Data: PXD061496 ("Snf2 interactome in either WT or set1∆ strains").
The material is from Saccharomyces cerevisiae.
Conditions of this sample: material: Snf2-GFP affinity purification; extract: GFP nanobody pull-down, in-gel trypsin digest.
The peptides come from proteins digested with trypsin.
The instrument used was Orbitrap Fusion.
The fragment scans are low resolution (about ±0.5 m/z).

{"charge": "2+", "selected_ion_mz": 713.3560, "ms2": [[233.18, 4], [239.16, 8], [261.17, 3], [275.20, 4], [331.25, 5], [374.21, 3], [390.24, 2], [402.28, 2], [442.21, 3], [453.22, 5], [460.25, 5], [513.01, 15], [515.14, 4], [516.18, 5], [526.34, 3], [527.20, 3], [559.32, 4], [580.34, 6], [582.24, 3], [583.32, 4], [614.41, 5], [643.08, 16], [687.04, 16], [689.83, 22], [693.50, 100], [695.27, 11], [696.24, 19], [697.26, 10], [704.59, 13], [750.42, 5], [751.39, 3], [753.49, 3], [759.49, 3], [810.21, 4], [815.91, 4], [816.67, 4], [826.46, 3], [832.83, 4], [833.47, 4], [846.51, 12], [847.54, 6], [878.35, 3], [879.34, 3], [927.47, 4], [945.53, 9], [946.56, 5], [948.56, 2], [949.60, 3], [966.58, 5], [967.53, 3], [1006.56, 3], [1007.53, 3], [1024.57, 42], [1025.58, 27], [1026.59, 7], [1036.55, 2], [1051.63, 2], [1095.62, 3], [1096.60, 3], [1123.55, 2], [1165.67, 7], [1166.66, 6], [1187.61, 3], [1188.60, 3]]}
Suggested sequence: [Formyl]-LPYPTYWSDKK (prob. 85%)
Elemental formula: C69H96N14O19 | Error: -0.1 ppm | Explained intensity: 32% | Bonds covered: 8 of 10 | From protein: SWI/SNF chromatin-remodeling complex subunit SNF5 (SNF5, P18480) | Location: 321-331 | Order not shown by the fragments: Y6-W7
Peaks accounted for: 275.20 -> y2 | 390.24 -> y3 | 826.46 -> y6 | 927.47 -> y7 | 1024.57 -> y8 | 513.01 -> y8++ | 1187.61 -> y9 | 643.08 -> y10++ | 239.16 -> b2 | 402.28 -> b3 | 949.60 -> b7 | 1036.55 -> b8 | 460.25 -> y4-NH3 | 1006.56 -> y8-H2O | 582.24 -> b5-H2O | 374.21 -> a3 | 1123.55 -> a9 | 704.59 -> precursor-H2O++ | 1025.58 -> y8 isotope | 1188.60 -> y9 isotope